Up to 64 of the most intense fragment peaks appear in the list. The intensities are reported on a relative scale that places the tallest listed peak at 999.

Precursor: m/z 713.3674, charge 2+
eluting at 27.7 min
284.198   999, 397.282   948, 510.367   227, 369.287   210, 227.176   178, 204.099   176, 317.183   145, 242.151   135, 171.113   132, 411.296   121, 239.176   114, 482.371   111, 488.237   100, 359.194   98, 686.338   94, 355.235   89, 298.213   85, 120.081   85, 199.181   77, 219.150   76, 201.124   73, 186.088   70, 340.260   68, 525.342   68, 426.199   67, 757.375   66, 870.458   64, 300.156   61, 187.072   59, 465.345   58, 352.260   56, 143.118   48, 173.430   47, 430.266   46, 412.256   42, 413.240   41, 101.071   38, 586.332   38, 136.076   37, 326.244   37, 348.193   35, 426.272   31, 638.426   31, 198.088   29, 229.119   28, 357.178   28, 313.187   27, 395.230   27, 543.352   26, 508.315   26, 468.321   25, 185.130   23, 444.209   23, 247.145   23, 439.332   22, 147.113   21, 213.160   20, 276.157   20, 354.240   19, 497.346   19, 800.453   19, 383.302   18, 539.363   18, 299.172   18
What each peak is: none made
Putative peptide: not identified

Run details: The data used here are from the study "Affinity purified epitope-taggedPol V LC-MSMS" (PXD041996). The sample analysed here came from Arabidopsis thaliana. Sample details: strain: T87 cell line; material: cultured cells; genotype: stably expressing 3xFLAG-10xHis-NRPE1 and GFP; extract: anti-FLAG affinity purified Pol V complex; medium: JPL3 medium. Proteolysis: trypsin. Instrument and fragmentation method: Q Exactive, HCD.